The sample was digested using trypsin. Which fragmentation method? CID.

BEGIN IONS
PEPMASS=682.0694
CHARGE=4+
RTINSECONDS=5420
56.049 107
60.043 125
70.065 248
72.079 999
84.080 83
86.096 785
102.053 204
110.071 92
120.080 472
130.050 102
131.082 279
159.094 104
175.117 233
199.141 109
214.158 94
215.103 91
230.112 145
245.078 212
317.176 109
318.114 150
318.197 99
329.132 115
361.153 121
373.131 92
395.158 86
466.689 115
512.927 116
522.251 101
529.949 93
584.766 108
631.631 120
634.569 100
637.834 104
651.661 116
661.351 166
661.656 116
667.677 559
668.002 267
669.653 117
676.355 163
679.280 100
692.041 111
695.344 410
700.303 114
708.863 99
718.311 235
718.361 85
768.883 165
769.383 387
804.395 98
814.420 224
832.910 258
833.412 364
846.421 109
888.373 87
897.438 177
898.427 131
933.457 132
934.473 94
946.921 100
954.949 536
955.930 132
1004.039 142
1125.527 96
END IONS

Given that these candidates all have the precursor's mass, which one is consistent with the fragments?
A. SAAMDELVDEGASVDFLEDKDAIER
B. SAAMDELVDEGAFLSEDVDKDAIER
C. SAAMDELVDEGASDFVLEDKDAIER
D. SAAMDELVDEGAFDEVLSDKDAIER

Option D. Matched b and y ion counts: 12 for A, 13 for B, 12 for C and 15 for D.

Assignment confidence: firm
Annotation: immonium V at 72.079, immonium K-NH3 at 84.080, immonium L/I at 86.096, immonium E at 102.053, immonium F at 120.080, a2 at 131.082, y1 at 175.117, VD internal at 215.103, b3 at 230.112, DE internal at 245.078, b4 at 361.153, y13+++ at 512.927, y11++ at 637.834, y12++ at 695.344, b7-H2O at 700.303, b7 at 718.311, y13++ at 768.883, y14++ at 804.395, y15++ at 832.910, y15++ isotope at 833.412, y7 at 846.421, y16++ at 897.438, y8 at 933.457, y17++ at 954.949, y20++ at 1125.527